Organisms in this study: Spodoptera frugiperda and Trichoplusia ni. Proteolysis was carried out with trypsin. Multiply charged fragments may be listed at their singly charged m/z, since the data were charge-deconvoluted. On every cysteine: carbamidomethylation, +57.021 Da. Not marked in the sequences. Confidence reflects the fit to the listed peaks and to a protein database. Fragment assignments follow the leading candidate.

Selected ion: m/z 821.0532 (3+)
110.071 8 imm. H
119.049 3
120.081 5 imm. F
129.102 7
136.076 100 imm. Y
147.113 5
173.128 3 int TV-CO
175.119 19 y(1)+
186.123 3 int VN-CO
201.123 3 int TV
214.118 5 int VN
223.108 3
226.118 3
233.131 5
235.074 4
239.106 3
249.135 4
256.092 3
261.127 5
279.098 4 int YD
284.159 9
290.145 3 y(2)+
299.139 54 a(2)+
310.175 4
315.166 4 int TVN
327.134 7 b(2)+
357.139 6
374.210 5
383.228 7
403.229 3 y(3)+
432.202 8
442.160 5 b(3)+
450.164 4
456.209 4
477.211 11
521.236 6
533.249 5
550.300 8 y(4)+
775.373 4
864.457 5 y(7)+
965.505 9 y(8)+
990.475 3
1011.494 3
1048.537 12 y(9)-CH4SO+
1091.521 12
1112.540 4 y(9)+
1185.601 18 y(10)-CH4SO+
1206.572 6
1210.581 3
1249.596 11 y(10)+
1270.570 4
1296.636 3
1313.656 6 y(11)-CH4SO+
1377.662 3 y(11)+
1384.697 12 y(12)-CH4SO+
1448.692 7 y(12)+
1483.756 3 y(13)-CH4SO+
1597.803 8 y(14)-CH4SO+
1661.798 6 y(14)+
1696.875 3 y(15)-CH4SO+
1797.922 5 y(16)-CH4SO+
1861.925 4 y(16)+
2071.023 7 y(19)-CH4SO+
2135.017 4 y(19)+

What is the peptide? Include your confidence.
YYDSATVNVAQHM(ox)TNTVFIDR
Probability correct: 99%
Other candidates: none

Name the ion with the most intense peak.
That peak, m/z 136.076, is imm. Y: the immonium ion of tyrosine.

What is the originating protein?
Probable splicing factor, arginine/serine-rich 7 isoform X1 (LOC118266089, A0A2H1VGH1, Spodoptera frugiperda), residues 64 to 84; it is shared, with other genes numbering 1.